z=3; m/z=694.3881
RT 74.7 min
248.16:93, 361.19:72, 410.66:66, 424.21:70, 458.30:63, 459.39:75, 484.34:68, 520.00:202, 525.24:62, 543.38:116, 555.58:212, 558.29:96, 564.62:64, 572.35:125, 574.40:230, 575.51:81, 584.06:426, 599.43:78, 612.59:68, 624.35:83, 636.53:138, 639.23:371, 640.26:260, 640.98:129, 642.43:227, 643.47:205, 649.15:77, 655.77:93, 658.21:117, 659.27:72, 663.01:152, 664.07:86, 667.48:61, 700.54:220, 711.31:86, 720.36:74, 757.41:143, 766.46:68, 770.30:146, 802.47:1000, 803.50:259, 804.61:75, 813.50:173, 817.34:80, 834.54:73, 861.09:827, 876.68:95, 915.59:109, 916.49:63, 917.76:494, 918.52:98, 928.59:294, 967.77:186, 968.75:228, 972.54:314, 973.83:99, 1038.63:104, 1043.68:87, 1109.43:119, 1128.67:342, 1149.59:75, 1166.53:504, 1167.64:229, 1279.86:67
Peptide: LDTGGVVDPLAAGILDNVITK (confidence 99%)
Formula: C92H157N23O31; Calculated mass: 2080.1416 Da; Bonds covered: 12 of 20; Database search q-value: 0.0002; Protein: Chaperonin alpha subunit (TCDM_04101, V5B209); Measured neutral mass: 2080.142 Da; Order taken from the database: L1-T3, G4-V6, P9-L10, L15-D16, N17-V18, T20-K21
Interpreted peaks:
- 248.16: y2
- 361.19: y3
- 574.40: y5
- 802.47: y7
- 915.59: y8
- 458.30: y8 2+
- 972.54: y9
- 1043.68: y10
- 558.29: y11 2+
- 663.01: y13 2+
- 720.36: y14 2+
- 770.30: y15 2+
- 876.68: y18 2+
- 543.38: b6
- 642.43: b7
- 757.41: b8
- 484.34: b10 2+
- 1038.63: b11
- 520.00: b11 2+
- 1109.43: b12
- 555.58: b12 2+
- 1166.53: b13
- 584.06: b13 2+
- 1279.86: b14
- 861.09: b18 2+
- 917.76: b19 2+
- 525.24: b6-H2O
- 624.35: b7-H2O
- 575.51: y5 isotope
- 803.50: y7 isotope
- 916.49: y8 isotope
- 1167.64: b13 isotope

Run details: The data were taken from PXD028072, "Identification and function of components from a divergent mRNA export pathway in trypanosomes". The sample was obtained from Trypanosoma cruzi Dm28c. Sample details: strain: Dm28c; genotype: wild type. Proteolytic enzyme: trypsin. Mass spectrometer used: LTQ Orbitrap XL ETD. The fragment scans are low resolution (about ±0.5 m/z).